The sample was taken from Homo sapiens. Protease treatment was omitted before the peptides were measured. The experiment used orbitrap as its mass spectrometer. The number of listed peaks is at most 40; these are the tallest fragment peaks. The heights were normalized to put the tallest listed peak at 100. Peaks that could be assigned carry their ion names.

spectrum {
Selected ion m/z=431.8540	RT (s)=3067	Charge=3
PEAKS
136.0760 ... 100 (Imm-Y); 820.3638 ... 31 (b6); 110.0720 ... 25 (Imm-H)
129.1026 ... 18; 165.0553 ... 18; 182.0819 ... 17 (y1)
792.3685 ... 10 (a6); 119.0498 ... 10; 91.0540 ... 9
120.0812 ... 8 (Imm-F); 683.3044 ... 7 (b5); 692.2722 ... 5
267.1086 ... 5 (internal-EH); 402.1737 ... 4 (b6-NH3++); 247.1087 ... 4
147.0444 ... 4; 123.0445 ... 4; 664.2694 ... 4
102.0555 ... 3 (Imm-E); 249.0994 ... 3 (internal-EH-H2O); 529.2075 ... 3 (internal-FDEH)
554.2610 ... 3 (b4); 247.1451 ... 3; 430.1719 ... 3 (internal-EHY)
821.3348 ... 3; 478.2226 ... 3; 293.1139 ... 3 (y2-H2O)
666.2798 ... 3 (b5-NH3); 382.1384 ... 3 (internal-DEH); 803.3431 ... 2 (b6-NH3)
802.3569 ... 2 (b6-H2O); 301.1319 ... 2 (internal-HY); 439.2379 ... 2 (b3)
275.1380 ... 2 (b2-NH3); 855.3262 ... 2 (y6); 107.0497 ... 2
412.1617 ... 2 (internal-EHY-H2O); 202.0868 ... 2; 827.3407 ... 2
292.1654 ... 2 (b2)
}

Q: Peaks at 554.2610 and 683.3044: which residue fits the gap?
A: The distance between the peaks is 129.0434, which fits the residue mass of glutamate (E), 129.0426.

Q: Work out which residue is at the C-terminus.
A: Tyrosine, i.e. Y.

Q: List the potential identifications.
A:
1. KYFDEHYEY | secure, 99%

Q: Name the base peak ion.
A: m/z 136.0760, ion Imm-Y, the immonium ion of tyrosine.

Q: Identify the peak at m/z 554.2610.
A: For m/z 554.2610, the assignment is b4: the first 4 residues (KYFD), charge 1+.

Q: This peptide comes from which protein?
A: Cyclin-dependent kinases regulatory subunit 2 (CKS2, P33552), residues 11 to 19.

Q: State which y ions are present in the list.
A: y1 and y6.